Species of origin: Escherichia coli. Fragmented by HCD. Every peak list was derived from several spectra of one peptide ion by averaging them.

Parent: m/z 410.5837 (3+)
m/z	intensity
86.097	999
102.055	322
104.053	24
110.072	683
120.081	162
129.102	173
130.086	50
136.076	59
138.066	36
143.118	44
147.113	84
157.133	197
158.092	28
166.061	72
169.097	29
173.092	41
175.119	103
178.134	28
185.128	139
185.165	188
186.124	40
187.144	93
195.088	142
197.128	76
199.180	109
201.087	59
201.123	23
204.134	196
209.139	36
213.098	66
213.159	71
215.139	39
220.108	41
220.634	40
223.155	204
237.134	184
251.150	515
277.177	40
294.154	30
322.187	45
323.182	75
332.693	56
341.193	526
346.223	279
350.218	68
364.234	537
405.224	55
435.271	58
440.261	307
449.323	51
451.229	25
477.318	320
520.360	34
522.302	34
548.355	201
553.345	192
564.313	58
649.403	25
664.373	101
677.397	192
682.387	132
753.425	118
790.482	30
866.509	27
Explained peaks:
147.113  y1 +K
204.134  y2 +G
341.193  y3 +H
440.261  y4 +V
220.634  y4^2+
553.345  y5 +I
277.177  y5^2+
682.387  y6 +E
753.425  y7 +A
866.509  y8 +I
251.150  b2 +HL
364.234  b3 +I
477.318  b4 +I
548.355  b5 +A
677.397  b6 +E
790.482  b7 +I
129.102  y1-18
130.086  y1-17
186.124  y2-18
323.182  y3-18
664.373  y6-18
332.693  y6-18^2+
346.223  b3-18
223.155  a2
449.323  a4
520.360  a5
649.403  a6
157.133  int(IA-28)
173.092  int(AE-28)
185.128  int(IA)
185.165  int(IV-28)
195.088  int(HG)
201.087  int(AE)
209.139  int(VH-28)
213.159  int(IV)
237.134  int(VH)
294.154  int(VHG)
350.218  int(IVH)
86.097  Imm-L/I
102.055  Imm-E
110.072  Imm-H
Plausible peptides: {"HLIIAEIVHGK": "99%"}
Modifications: none
Calculated monoisotopic mass: 1228.7292 Da
Matched intensity: 85%
Organism: Escherichia coli
Order taken from the database: H1-L2